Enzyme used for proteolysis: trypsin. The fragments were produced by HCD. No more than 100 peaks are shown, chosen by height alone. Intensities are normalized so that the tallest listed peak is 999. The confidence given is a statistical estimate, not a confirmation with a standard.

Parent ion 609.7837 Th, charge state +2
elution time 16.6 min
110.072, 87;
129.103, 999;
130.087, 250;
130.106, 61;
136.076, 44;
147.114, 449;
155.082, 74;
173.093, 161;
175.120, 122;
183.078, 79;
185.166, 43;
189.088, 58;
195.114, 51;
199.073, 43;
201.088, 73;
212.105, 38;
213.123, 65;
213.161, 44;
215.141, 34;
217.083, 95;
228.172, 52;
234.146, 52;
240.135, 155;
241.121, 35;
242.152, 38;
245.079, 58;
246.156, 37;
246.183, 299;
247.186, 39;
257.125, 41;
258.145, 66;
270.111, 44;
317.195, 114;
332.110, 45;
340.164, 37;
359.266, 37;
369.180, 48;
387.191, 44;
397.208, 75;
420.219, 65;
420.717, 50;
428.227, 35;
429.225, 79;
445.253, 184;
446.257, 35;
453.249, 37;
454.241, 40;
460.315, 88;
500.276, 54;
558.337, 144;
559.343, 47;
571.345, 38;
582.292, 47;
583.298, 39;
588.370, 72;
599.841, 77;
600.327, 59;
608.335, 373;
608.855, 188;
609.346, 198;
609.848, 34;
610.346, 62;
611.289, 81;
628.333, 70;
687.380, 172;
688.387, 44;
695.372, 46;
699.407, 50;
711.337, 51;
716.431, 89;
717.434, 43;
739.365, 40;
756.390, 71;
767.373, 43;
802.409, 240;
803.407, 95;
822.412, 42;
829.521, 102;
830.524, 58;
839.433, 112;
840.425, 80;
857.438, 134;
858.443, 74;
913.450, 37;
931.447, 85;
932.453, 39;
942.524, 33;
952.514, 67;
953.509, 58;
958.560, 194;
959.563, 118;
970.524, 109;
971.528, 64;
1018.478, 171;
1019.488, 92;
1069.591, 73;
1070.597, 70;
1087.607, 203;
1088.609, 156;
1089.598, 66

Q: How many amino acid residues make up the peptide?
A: Residue count: 11.

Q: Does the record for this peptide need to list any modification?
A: Modifications to report: none.

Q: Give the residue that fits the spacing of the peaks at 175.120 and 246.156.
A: The two peaks differ by 71.036; this matches alanine (A), residue mass 71.037.

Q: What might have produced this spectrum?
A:
1. EASEDEIQAAR - 99%

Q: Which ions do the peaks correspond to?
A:
* 173.093 = a2
* 175.120 = y1
* 183.078 = b2-H2O
* 201.088 = b2
* 246.156 = y2
* 270.111 = b3-H2O
* 317.195 = y3
* 332.110 = int. SED
* 428.227 = y4-NH3
* 445.253 = y4
* 446.257 = y4 13C
* 558.337 = y5
* 559.343 = y5 13C
* 687.380 = y6
* 688.387 = y6 13C
* 802.409 = y7
* 803.407 = y7 13C
* 913.450 = y8-H2O
* 931.447 = y8
* 932.453 = y8 13C
* 1018.478 = y9
* 1019.488 = y9 13C
Likely also present: KEELQQTIVK, charge 2, m/z 608.35; its peaks: y1 147.114, y2 246.183, b2 258.145, y3 359.266, b3 387.191, y4 460.315, b4 500.276, y5 588.370, b5 628.333, y6 716.431, b6 756.390, y7 829.521, b7 857.438, y8 958.560, b8 970.524, b9 1069.591, y9 1087.607